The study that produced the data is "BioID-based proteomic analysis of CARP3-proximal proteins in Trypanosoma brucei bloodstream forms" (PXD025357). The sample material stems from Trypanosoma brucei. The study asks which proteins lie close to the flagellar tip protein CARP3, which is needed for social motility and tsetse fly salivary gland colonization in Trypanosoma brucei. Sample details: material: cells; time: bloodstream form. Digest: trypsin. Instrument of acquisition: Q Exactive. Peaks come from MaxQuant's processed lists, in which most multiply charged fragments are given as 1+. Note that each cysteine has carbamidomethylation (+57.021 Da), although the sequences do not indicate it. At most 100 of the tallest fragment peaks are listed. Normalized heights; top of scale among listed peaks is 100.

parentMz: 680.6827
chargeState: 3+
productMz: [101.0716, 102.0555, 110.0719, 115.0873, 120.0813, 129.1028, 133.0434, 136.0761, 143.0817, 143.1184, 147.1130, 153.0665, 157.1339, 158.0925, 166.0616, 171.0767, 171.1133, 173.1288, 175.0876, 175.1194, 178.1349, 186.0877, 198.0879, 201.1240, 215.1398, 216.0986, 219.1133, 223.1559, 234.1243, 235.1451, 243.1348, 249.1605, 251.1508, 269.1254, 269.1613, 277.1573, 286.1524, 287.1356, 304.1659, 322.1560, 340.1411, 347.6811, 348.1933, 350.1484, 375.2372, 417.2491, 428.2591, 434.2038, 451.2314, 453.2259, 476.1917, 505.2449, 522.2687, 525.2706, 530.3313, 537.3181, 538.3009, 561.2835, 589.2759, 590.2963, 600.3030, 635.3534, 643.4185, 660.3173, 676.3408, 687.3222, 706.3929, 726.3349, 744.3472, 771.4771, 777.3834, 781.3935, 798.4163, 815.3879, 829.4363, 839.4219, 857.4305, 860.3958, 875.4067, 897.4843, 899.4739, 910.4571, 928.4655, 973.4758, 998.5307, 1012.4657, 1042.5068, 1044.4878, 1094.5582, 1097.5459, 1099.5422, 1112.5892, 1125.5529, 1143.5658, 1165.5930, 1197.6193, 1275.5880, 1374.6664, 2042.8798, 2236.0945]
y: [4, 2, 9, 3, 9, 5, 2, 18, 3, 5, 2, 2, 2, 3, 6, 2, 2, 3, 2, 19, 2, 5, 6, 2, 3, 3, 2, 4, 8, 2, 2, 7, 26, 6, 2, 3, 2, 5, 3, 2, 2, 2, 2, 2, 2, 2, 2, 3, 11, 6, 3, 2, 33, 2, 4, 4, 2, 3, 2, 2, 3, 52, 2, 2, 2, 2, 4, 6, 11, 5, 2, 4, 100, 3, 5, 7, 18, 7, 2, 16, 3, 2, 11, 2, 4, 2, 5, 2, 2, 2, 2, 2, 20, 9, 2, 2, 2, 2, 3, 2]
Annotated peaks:
y6: 798.4163
y5: 635.3534
y4: 522.2687
b2: 251.1508
b10-H2O: 1125.5529
y1: 175.1194
Y immonium: 136.0761
b7: 857.4305
y7: 897.4843
b8: 928.4655
y3: 451.2314
b6: 744.3472
b10: 1143.5658
F immonium: 120.0813
H immonium: 110.0719
int(YI-CO): 249.1605
b7-H2O: 839.4219
b3: 453.2259
b6-H2O: 726.3349
int(NT-H2O): 198.0879
a7: 829.4363
y2-NH3: 287.1356
int(GI-CO): 143.1184
b9: 1042.5068
int(AN): 186.0877
y8: 998.5307
a2: 223.1559
y6-NH3: 781.3935
y3-NH3: 434.2038
int(NT): 216.0986
int(TV-CO): 173.1288
y2: 304.1659
y1-NH3: 158.0925
int(YI): 277.1573
y9-H2O: 1094.5582
y4-NH3: 505.2449
int(GI): 171.1133
int(HW(+15.99)): 340.1411
b8-H2O: 910.4571
int(W(+15.99)F-CO): 322.1560
int(TV): 201.1240
y2-H2O: 286.1524
y9: 1112.5892
int(W(+15.99)F): 350.1484
E immonium: 102.0555
int(YIA): 348.1933
int(AF): 219.1133
b5: 687.3222
y10-H2O: 1165.5930
Putative IDs:
- LHW(+15.99)FSGIANTVYIAFER	90%
Calculated monoisotopic mass: 2039.0265 Da; Error: -0.1 ppm; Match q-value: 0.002; Protein's organism: Trypanosoma brucei; Precursor neutral mass: 2039.026 Da